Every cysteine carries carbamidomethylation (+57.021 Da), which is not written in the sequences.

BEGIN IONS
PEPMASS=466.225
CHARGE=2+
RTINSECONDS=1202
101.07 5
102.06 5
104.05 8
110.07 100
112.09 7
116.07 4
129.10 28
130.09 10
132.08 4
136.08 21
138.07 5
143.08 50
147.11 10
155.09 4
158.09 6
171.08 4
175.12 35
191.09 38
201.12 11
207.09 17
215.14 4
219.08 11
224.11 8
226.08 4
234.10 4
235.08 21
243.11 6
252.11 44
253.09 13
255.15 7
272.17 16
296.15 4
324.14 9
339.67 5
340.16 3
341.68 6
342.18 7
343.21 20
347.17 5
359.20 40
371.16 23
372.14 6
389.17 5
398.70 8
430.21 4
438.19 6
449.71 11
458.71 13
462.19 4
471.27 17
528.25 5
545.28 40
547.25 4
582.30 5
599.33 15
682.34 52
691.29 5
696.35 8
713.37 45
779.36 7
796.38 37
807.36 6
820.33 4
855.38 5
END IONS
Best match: SMNQQAPR - confident, 99%
Intensity explained: 26%
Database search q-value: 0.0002
Observed mass: 930.435 Da
Order not shown by the fragments: S1-M2
Labelled peaks:
175.12: y1
272.17: y2
343.21: y3
471.27: y4
599.33: y5
713.37: y6
219.08: b2
158.09: y1-17
255.15: y2-17
582.30: y5-17
696.35: y6-17
191.09: a2
101.07: immonium Q
104.05: immonium M
112.09: immonium R-17

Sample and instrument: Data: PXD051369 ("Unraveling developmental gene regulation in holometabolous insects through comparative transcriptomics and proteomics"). Derived from Bombyx mori. Sample details: material: whole animal; time: egg, freshly laid (white); stage: egg. The protease used was trypsin. Fragmentation: HCD; instrument: Orbitrap Exploris 480.